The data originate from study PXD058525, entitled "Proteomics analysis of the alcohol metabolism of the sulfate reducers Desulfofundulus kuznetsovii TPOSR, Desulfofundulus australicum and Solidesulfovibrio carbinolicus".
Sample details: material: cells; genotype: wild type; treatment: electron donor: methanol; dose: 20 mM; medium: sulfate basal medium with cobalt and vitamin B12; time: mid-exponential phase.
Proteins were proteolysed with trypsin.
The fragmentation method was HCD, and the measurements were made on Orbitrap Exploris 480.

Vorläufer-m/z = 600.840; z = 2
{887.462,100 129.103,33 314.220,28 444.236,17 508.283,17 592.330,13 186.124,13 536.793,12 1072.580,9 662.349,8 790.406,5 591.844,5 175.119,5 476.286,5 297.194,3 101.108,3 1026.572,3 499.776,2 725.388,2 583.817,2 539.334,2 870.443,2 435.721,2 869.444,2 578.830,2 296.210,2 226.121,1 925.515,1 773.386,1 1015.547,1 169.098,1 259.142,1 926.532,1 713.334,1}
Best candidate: KGKPQGETVTR
P(correct): 99%
Chemical formula: C50H89N17O17
Explained intensity: 84%
Bonds covered: 8 of 10
Source protein: NADH-quinone oxidoreductase subunit D (C3Y92_19015, A0A4P6HQX4)
Location: 284-294
Precursor neutral mass: 1199.665 Da
Cleavage: one end was not made by the enzyme
Marked peaks:
887.46,y8
314.22,b3
444.24,y8++
508.28,y9++
592.33,precursor-NH3++
186.12,b2
536.79,y10++
1072.58,y10
662.35,y6
790.41,y7
175.12,y1
476.29,y4
297.19,b3-NH3
101.11,a1
1026.57,b10
539.33,b5
870.44,y8-NH3
435.72,y8-NH3++
869.44,y8-H2O
296.21,b3-H2O
226.12,internal PQ
925.52,b9
773.39,y7-NH3
1015.55,y9
169.10,b2-NH3
259.14,y2-NH3